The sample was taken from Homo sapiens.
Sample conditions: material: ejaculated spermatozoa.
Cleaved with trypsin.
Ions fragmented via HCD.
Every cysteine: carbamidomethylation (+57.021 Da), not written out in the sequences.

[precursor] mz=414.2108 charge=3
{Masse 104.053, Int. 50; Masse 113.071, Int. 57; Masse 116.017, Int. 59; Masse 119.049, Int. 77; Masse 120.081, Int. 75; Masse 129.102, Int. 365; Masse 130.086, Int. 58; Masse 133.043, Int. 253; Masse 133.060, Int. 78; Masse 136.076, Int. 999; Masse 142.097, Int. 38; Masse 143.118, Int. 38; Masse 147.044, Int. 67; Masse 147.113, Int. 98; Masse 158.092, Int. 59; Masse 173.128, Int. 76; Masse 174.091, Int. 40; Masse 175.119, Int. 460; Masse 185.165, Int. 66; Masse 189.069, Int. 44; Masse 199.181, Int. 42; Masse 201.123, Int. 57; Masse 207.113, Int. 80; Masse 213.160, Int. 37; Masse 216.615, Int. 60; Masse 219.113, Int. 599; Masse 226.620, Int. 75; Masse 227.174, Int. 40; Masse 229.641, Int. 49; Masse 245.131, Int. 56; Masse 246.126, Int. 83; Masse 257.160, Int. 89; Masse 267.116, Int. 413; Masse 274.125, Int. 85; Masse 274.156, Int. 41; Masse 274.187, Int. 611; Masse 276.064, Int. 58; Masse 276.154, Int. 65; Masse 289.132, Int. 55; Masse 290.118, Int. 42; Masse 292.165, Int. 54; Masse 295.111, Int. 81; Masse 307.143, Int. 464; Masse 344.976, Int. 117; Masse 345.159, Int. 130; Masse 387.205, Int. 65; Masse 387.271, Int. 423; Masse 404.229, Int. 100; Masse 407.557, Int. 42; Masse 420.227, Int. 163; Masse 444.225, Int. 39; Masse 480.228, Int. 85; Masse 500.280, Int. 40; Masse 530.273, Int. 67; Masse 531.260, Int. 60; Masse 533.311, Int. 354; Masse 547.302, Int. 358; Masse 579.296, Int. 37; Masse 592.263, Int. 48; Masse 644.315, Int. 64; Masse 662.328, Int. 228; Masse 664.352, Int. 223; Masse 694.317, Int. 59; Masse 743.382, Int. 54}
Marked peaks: imm. Y at 136.076, y2 at 274.187, y1 at 175.119, y3 at 387.271, y4 at 547.302, imm. C(cam) at 133.043, y5 at 662.328, y2-NH3 at 257.160, b4 at 480.228, y4-NH3 at 530.273, internal LV-CO at 185.165, y5-H2O at 644.315, b6 at 694.317, y1-NH3 at 158.092, internal DC at 276.064, y6-H2O at 743.382, b2 at 292.165, imm. M at 104.053, internal GM at 189.069, y4^2 at 274.156, b5 at 579.296, internal LV at 213.160
Peptide: YKGMVDCLVR (confident)
Calculated monoisotopic mass: 1239.6104 Da | Mass error: +0.1 ppm | Cleavages seen: 7 of 9 | Neutral mass: 1239.611 Da